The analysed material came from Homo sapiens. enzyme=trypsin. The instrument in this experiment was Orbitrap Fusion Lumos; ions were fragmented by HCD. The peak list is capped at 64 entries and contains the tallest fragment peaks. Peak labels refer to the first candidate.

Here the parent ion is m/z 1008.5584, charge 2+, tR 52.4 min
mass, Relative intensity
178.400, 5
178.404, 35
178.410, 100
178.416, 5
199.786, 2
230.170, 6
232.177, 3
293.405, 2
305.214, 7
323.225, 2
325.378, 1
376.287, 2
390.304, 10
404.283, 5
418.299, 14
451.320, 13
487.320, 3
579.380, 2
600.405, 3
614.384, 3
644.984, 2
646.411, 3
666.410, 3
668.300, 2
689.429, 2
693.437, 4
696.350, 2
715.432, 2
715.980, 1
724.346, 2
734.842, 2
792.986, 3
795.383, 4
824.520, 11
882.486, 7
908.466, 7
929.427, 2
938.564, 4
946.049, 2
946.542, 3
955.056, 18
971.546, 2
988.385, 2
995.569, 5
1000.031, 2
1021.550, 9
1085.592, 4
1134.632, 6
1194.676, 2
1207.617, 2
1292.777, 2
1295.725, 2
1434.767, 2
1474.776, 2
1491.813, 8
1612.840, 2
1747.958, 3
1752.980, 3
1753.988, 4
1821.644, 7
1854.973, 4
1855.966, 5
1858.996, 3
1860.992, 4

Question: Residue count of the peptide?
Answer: It contains 12 residues.

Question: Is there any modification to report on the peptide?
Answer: Yes. To be listed: a TMTpro tag on the N-terminus, carbamidomethylation on C2, carbamidomethylation on C3 and a TMTpro tag on K12.

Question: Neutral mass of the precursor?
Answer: Applying (m/z − 1.00728) × 2 yields 2015.102 Da.

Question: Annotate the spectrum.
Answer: y1 (451.320), y2 (579.380), y3 (666.410), y5 (882.486), y6 (995.569), y9 (1292.777), y11 (1612.840), b1 (404.283), b3 (724.346), b4 (795.383), b5 (908.466), b6 (1021.550), b7 (1134.632), a1 (376.287), a3 (696.350), tag ion (305.214)

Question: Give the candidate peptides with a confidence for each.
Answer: [TMTpro]-VC[Carbamidomethyl]C[Carbamidomethyl]ALLISESQK[TMTpro]
Chance of being right: 0.99